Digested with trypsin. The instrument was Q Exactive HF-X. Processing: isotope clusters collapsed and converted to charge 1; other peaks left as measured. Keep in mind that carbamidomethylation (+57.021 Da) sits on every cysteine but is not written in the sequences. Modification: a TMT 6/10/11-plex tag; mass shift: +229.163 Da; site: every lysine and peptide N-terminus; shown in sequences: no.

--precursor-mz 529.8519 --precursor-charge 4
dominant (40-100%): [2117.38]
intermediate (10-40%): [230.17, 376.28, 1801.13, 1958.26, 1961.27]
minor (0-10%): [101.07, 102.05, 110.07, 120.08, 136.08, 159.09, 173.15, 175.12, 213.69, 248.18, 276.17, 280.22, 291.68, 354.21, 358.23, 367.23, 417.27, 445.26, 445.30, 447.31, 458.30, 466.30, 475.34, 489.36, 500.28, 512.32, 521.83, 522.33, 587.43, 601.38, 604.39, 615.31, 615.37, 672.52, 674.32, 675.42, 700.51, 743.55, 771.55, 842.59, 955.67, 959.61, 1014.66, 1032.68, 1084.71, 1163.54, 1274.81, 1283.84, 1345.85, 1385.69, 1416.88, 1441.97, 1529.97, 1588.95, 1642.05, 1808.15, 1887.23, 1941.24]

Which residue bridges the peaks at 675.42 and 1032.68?
A residue mass of 357.26, that of lysine (K) with a TMT 6/10/11-plex tag, matches the observed gap of 357.26.

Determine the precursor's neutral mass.
The neutral mass is 2115.378 Da, from (m/z − 1.00728) × 4.

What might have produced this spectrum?
KLAALEKAEVK
Assignment confidence: confident

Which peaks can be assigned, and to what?
376.28	y1 +K
475.34	y2 +V
604.39	y3 +E
675.42	y4 +A
1032.68	y5 +K
1274.81	y7 +LE
1345.85	y8 +A
1416.88	y9 +A
1529.97	y10 +L
587.43	b1 +K
700.51	b2 +L
771.55	b3 +A
842.59	b4 +A
955.67	b5 +L
1084.71	b6 +E
1441.97	b7 +K
1642.05	b9 +AE
1014.66	y5-H2O
672.52	a2
743.55	a3
102.05	imm E
230.17	whole tag